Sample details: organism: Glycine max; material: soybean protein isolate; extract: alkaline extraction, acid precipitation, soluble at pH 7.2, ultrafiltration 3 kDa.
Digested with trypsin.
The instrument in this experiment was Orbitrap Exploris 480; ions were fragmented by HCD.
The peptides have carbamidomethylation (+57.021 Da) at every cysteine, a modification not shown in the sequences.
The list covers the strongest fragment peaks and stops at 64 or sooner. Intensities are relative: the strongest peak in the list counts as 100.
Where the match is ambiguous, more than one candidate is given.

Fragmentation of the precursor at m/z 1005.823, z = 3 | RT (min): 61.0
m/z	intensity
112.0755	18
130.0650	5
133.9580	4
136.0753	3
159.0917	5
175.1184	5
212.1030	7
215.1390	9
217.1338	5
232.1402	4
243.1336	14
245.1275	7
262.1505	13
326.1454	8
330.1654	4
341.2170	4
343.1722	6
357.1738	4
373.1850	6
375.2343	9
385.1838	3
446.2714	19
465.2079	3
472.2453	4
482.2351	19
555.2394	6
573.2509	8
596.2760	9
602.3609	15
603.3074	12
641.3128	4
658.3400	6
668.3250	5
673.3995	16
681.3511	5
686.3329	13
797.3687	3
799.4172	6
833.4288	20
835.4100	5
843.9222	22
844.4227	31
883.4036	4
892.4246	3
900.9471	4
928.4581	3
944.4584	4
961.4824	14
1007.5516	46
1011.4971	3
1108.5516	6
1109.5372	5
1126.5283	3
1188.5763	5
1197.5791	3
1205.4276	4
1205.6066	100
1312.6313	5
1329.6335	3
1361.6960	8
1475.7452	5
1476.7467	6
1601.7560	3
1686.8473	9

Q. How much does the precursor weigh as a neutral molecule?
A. By the relation M = (m/z − 1.00728) × 3, M is 3014.447 Da.

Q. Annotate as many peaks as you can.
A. y1 175.1184 | y2 262.1505 | y3 375.2343 | y4 446.2714 | y6 602.3609 | y7 673.3995 | y8 833.4288 | y9 961.4824 | y10 1108.5516 | y11 1205.6066 | y11^2 603.3074 | y12 1361.6960 | y12^2 681.3511 | y13 1475.7452 | y15 1686.8473 | y15^2 843.9222 | y16^2 900.9471 | b2 243.1336 | b3 330.1654 | b6 573.2509 | b7 686.3329 | b8 799.4172 | b9 928.4581 | b12 1329.6335 | y9-17 944.4584 | y9-18^2 472.2453 | y11-17 1188.5763 | y15-17^2 835.4100 | y16-17^2 892.4246 | b6-18 555.2394 | b7-18 668.3250 | b10-18 1011.4971 | b11-18 1197.5791 | a2 215.1390 | a7 658.3400 | internal-NP 212.1030 | internal-PF-28 217.1338 | internal-PF 245.1275 | internal-NPN 326.1454 | internal-GGLI 341.2170 | internal-EGGL 357.1738 | internal-PFQ 373.1850 | internal-NNK(fo) 385.1838 | internal-PNNK(fo) 482.2351 | Imm-W 159.0917 | y15^2+i 844.4227 | y13+i 1476.7467

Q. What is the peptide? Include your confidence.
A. IESEGGLIETWNPNNK(fo)PFQCAGVALSR (0.90)

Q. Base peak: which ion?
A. The ion y11 gives the peak at m/z 1205.6066; it corresponds to the last 11 residues (PFQCAGVALSR), charge 1+.

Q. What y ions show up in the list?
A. y1, y2, y3, y4, y6, y7, y8, y9, y10, y11, y12, y13, y15 and y16.

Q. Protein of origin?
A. Glycinin G1 (GY1, P04776, Glycine max), residues 45 to 71.

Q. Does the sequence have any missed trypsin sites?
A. None present.